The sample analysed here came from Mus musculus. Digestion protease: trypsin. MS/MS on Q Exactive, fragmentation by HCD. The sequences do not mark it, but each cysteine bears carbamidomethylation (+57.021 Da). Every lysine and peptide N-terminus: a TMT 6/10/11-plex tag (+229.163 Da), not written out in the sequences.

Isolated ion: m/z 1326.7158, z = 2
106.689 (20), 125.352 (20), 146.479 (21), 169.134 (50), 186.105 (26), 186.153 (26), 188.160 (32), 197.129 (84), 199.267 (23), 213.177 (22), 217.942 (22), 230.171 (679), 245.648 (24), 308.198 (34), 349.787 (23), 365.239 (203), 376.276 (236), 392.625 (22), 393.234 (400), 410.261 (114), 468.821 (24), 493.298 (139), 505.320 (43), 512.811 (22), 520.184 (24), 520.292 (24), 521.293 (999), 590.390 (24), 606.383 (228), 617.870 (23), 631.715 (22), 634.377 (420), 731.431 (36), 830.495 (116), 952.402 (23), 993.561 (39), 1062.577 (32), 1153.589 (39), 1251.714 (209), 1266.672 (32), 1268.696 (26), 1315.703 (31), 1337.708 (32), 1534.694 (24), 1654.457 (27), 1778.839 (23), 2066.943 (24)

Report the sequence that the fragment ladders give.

The neutral mass is 2651.417 Da for the 2+ precursor at m/z 1326.7158.

For the y series, read from the C-terminus and start from water plus a proton (19.018):
y1 376.276: +357.258 = K(+229.16)
y2 505.320: +129.044 = E
y? 1315.703: +810.383 = residues left unassigned
What is left from the last y ion to MH+: 1336.72 = residues left unassigned

b ladder, read from the N-terminal end, beginning with a proton (1.007):
b1 393.234: +392.227 = Y with the terminal +229.16
b2 521.293: +128.059 = Q
b3 634.377: +113.084 = L/I
b4 731.431: +97.054 = P
b5 830.495: +99.064 = V
b6 993.561: +163.066 = Y
b7 1153.589: +160.028 = C(+57.02)
b8 1266.672: +113.083 = L/I
b9 1337.708: +71.036 = A

Reading, N- to C-terminus: YQLPVYCLA{810.383}EK (unresolved stretches are given as masses). Mass does not tell L from I, so L stands for either.

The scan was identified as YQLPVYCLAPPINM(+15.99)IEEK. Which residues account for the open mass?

Gap 810.383 -> PPINM(+15.99)IE (810.395)
Its calculated mass is 2651.411 Da, and the precursor gives 2651.417.

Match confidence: confident, 99%
Identified fragments:
ion	m/z
b2	521.29
tag ion	230.17
b3	634.38
b1	393.23
y1	376.28
a3	606.38
y9-CH4SO	1251.71
a1	365.24
a2	493.30
b5	830.50
internal-PV	197.13
internal-PV-CO	169.13
y2	505.32
b6	993.56
b7	1153.59
b4	731.43
internal-PPI	308.20
b8	1266.67
b9	1337.71
y9	1315.70